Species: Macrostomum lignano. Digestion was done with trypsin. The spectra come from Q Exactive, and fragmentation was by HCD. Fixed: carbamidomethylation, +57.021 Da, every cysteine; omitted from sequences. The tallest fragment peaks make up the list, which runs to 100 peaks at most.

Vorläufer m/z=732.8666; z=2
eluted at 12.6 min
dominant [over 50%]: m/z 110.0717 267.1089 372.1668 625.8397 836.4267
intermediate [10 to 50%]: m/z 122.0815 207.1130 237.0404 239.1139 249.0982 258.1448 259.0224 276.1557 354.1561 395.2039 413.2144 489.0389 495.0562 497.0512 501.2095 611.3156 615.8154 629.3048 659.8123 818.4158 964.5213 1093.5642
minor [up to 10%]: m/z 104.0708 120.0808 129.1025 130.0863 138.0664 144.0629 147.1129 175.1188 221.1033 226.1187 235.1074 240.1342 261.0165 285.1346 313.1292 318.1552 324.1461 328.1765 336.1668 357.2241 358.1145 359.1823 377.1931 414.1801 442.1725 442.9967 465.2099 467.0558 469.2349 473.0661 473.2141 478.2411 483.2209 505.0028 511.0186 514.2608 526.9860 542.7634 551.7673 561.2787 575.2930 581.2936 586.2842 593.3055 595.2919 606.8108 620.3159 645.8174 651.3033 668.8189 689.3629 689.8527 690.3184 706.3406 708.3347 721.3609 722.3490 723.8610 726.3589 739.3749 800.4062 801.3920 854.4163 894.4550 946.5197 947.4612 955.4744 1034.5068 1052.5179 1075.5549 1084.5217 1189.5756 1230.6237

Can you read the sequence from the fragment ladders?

The precursor m/z of 732.8666 at charge 2+ translates to a neutral mass of 1463.719 Da.

The y-ion series, read from the C-terminus, with a start of 19.018 (water plus a proton):
y1 147.1129: +128.0951 = K
y2 276.1557: +129.0428 = E
y3 413.2144: +137.0587 = H
y4 514.2608: +101.0464 = T
y5 611.3156: +97.0548 = P
y6 739.3749: +128.0593 = Q
y7 836.4267: +97.0518 = P
y8 964.5213: +128.0946 = K
y9 1093.5642: +129.0429 = E
y10 1230.6237: +137.0595 = H
From the end of the y ladder to the whole peptide (MH+): 234.10 = a gap that may be A + Y, or F + S, or H + P (this step gives no order)

Here is the b series, read from the N-terminus and starting from a proton (1.007):
b2 235.1074: +234.1001 = a gap that may be A + Y, or F + S, or H + P (this step gives no order)
b3 372.1668: +137.0594 = H
b4 501.2095: +129.0427 = E
b5 629.3048: +128.0953 = K
b6 726.3589: +97.0541 = P
b7 854.4163: +128.0574 = Q
b9 1052.5179: +198.1016 = a gap that may be P + T (this step gives no order)
b10 1189.5756: +137.0577 = H
Interval from the last b ion to the full peptide (MH+ less H2O): 257.14 = a gap that may be E + K, or R + T (this step gives no order)

Result: [gap 234.1001]HEKPQPTHEK, incomplete where a mass is shown.

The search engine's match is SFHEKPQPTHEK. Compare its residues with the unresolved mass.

SF weighs 234.100, for the gap of 234.1001.
Calculated mass 1463.716 Da; observed 1463.719 Da.

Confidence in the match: 99%
What each peak is: 147.1129 = y1, 276.1557 = y2, 413.2144 = y3, 514.2608 = y4, 611.3156 = y5, 739.3749 = y6, 836.4267 = y7, 964.5213 = y8, 1093.5642 = y9, 1230.6237 = y10, 615.8154 = y10++, 235.1074 = b2, 372.1668 = b3, 501.2095 = b4, 629.3048 = b5, 726.3589 = b6, 854.4163 = b7, 1052.5179 = b9, 1189.5756 = b10, 595.2919 = b10++, 659.8123 = b11++, 129.1025 = y1-H2O, 130.0863 = y1-NH3, 258.1448 = y2-H2O, 395.2039 = y3-H2O, 593.3055 = y5-H2O, 721.3609 = y6-H2O, 722.3490 = y6-NH3, 818.4158 = y7-H2O, 946.5197 = y8-H2O, 1075.5549 = y9-H2O, 606.8108 = y10-H2O++, 354.1561 = b3-H2O, 1034.5068 = b9-H2O, 586.2842 = b10-H2O++, 651.3033 = b11-NH3++, 207.1130 = a2, 473.2141 = a4, 723.8610 = precursor-H2O++, 221.1033 = int(TH-H2O), 226.1187 = int(PQ), 239.1139 = int(TH), 249.0982 = int(HE-H2O), 267.1089 = int(HE), 285.1346 = int(FH), 318.1552 = int(PTH-H2O), 336.1668 = int(PTH), 414.1801 = int(FHE), 465.2099 = int(PTHE), 561.2787 = int(PQPTH), 690.3184 = int(PQPTHE), 110.0717 = Imm-H, 120.0808 = Imm-F